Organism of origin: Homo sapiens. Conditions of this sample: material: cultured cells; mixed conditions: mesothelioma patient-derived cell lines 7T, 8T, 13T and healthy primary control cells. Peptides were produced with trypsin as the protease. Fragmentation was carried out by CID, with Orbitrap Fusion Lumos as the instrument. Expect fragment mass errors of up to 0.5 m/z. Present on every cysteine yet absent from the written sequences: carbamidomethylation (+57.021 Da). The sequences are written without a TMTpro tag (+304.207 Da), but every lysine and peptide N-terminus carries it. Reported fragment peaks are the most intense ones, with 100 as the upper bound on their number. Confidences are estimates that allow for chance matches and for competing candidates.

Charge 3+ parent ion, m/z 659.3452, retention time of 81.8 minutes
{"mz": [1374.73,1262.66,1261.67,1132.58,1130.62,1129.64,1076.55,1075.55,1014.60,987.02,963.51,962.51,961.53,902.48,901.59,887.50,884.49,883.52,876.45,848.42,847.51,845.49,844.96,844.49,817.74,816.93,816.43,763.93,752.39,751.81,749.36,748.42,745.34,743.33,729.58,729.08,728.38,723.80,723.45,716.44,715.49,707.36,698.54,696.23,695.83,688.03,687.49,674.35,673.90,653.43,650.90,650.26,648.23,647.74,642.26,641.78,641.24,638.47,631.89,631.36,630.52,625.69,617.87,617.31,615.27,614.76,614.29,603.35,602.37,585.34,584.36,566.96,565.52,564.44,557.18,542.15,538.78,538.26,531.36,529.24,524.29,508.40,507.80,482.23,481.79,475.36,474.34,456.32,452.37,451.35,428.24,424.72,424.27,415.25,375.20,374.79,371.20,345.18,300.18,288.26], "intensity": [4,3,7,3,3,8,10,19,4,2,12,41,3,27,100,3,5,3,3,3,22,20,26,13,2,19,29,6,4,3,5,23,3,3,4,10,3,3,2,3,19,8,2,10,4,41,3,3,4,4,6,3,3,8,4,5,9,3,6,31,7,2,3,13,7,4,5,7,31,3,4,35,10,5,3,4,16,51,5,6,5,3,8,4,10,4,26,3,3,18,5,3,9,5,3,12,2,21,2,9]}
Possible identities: {"N[+0.9840]GDGVVDIGELQEGLR": "90%"}
Monoisotopic mass: 1975.0183 Da; Order not shown by the fragments: N1-V5, L15-R16
Labelled peaks: 288.26 is y2 | 345.18 is y3 | 374.79 is b5++ | 424.27 is b6++ | 451.35 is y8++ | 456.32 is y4-H2O | 474.34 is y4 | 475.36 is y4 isotope | 481.79 is b7++ | 507.80 is y9++ | 538.26 is b8++ | 565.52 is y10++ | 566.96 is b9++ | 584.36 is y5-H2O | 602.37 is y5 | 603.35 is y5 isotope | 631.36 is b10++ or b4-H2O | 688.03 is b11++ | 715.49 is y6 | 716.44 is y6 isotope | 748.42 is b5 | 749.36 is b5 isotope | 816.43 is b13++ | 844.49 is y7 | 844.96 is b14++ | 847.51 is b6 | 848.42 is b6 isotope | 883.52 is y8-H2O | 901.59 is y8 or b15++ | 962.51 is b7 | 963.51 is b7 isotope | 1014.60 is y9 | 1075.55 is b8 | 1076.55 is b8 isotope | 1129.64 is y10 | 1130.62 is y10 isotope | 1132.58 is b9 | 1261.67 is b10 | 1262.66 is b10 isotope | 1374.73 is b11